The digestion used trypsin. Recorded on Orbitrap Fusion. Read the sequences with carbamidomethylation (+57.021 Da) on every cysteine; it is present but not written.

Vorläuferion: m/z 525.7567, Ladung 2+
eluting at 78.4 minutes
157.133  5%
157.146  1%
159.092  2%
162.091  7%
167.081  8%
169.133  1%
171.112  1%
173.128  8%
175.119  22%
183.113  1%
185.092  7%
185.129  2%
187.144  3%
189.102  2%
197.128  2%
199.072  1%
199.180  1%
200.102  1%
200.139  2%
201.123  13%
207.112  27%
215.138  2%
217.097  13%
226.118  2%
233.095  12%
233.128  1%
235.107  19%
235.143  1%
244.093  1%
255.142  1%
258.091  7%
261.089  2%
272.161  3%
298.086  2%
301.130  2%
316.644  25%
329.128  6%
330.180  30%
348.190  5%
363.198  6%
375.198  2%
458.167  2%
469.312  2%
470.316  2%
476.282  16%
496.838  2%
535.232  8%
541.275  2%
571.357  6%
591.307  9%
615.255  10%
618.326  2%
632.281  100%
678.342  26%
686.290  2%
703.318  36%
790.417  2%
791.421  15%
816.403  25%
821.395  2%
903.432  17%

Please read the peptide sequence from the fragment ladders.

With m/z 525.7567 and charge 2+, the precursor has a neutral mass of 1049.499 Da.

y series, reading in from the C-terminus, initial value water plus a proton (19.018):
y1 175.119: +156.101 = R
y3 375.198: +200.079 = a gap that fits A + E (order open)
y4 535.232: +160.034 = C(+57.02)
y5 632.281: +97.049 = P
y6 703.318: +71.037 = A
y7 816.403: +113.085 = L/I
y8 903.432: +87.029 = S
Whole peptide (MH+) minus the last y ion: 147.07 = F

b fragments, read from the N-terminus, starting with one proton (1.007):
b2 235.107: +234.100 = a gap that fits A + Y, or F + S, or H + P (order open)
b3 348.190: +113.083 = L/I

So far the sequence reads FSLAPC[200.079 Da]R, with masses in place of the unread parts. Read L as L or I.

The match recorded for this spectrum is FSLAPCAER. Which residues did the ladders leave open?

- AE: calculated 200.080, observed 200.079
Its calculated mass is 1049.496 Da, and the precursor gives 1049.499.

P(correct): 0.99
Peak identities: 157.13 internal-LA-CO | 173.13 internal-SL-CO | 175.12 y1 | 183.11 internal-SL-H2O | 185.13 internal-LA | 201.12 internal-SL | 207.11 a2 | 217.10 b2-H2O | 235.11 b2 | 258.09 internal-PC | 272.16 internal-SLA | 316.64 y5++ | 329.13 internal-APC | 330.18 b3-H2O | 348.19 b3 | 375.20 y3 | 458.17 internal-PCAE | 535.23 y4 | 615.26 y5-NH3 | 632.28 y5 | 686.29 y6-NH3 | 703.32 y6 | 816.40 y7 | 903.43 y8